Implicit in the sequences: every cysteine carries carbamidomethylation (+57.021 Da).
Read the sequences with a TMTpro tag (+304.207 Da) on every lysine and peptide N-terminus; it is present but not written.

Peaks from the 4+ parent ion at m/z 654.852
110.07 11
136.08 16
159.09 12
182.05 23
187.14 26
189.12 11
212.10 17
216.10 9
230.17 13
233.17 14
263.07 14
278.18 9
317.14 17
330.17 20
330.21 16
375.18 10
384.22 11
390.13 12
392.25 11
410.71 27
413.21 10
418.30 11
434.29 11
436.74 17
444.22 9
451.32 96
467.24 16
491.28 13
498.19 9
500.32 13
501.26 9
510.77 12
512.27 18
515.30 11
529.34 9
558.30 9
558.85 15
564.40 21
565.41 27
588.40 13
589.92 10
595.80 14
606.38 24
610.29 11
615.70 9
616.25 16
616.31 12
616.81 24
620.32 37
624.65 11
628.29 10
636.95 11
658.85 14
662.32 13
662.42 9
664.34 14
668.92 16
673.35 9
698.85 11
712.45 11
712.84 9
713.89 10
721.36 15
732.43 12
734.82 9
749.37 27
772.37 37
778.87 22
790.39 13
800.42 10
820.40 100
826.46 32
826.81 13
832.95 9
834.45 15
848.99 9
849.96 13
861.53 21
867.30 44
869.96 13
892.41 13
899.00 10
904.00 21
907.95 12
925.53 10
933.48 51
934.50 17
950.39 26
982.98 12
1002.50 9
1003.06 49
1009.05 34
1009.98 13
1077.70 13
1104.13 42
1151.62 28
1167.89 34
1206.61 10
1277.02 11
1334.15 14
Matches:
1. DAEEAISQTIDTIVDM(ox)IK, 99%
Mods: oxidation on M16
Share of listed intensity explained: 29%
Backbone bonds with an ion: 9 of 17
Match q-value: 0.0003
Protein: Collagen alpha-1(VI) chain (COL6A1, P12109)
Residues: 223-240
Protein's organism: Homo sapiens
Precursor neutral mass: 2615.379 Da
Order not shown by the fragments: D1-A2, S7-I13, D15-M16
Fragment ions: 317.14 is SQT internal | 330.17 is TID internal | 392.25 is a1 | 434.29 is y1-NH3 | 451.32 is y1 | 491.28 is b2 | 564.40 is y2 | 620.32 is b3 | 721.36 is a4 | 749.37 is b4 | 820.40 is b5 | 826.46 is y4 | 861.53 is y5-CH4SO | 899.00 is y13++ | 925.53 is y5 | 933.48 is b6 | 934.50 is y14++ | 1002.50 is b7-H2O

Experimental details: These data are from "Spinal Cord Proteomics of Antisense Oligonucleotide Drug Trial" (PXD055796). The sample comes from Homo sapiens. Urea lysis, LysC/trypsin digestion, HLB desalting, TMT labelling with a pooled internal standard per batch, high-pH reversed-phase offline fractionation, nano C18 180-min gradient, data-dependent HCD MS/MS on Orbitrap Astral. Recorded for this sample: run type: fraction series; material: spinal cord tissue; extract: high-pH reversed-phase peptide fraction; fraction: 87. The proteins had been digested by trypsin. Instrument: Orbitrap Astral; fragmentation: HCD.